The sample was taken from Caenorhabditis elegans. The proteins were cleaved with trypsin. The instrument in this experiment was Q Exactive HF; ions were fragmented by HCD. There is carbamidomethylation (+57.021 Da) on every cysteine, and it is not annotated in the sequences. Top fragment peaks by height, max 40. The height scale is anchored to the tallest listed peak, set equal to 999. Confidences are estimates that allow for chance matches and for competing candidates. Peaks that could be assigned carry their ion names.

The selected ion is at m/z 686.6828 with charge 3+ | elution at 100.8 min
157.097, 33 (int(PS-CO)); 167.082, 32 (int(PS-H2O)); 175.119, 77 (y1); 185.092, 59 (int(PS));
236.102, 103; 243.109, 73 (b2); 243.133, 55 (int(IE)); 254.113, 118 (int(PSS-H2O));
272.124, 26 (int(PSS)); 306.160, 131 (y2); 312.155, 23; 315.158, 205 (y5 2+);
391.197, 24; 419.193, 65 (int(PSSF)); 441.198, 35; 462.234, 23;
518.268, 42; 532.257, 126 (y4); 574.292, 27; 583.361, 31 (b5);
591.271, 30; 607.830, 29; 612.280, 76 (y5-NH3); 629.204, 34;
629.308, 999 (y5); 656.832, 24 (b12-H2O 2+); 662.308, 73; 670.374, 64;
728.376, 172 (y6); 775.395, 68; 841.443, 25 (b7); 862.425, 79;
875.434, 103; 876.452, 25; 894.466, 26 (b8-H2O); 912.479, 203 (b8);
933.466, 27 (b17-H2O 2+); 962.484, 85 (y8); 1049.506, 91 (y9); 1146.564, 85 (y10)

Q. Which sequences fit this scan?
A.
1) NQKVIEEAPSSFVPPEMR (99%)

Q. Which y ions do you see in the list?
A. y1, y2, y4, y5, y6, y8, y9 and y10.